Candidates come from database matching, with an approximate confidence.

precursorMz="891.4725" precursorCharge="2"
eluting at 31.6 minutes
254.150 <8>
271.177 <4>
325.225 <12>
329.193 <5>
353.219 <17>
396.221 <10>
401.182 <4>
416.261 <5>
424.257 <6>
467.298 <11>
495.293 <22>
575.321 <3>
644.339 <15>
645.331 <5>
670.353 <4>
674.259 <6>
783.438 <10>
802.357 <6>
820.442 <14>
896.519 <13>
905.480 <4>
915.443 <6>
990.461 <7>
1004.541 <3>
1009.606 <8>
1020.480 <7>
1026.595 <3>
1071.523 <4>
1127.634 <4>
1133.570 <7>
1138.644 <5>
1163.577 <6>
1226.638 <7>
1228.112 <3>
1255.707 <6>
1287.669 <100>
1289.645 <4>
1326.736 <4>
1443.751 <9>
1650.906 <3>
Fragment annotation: y4 416.261; y7 +GGD 645.331; y9 +FI 905.480; y10 +V 1004.541; y13 +PGE 1287.669; y13(2+) 644.339; y15 +GV 1443.751; y17(2+) +PV 820.442; b5 396.221; b6 +V 495.293; a6 467.298; int. PVG 254.150; int. PVGV 353.219
Match: AAPVGVPGEVFIGGDGLAR
Confidence in the match: 0.90
Matched intensity: 59%
Backbone bonds with an ion: 8 of 18
Species: Myxococcus xanthus
Measured neutral mass: 1780.930 Da
Order not shown by the fragments: P3-V4, P7-E9, F11-I12, G13-D15, G16-R19

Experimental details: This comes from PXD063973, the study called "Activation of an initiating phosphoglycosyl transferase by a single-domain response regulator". This one is from Myxococcus xanthus DK 1622. Recorded for this sample: strain: DK1622 background; material: cells. The protein sample was treated with trypsin for digestion. The measurements used Orbitrap Exploris 480 as the mass spectrometer and HCD for fragmentation.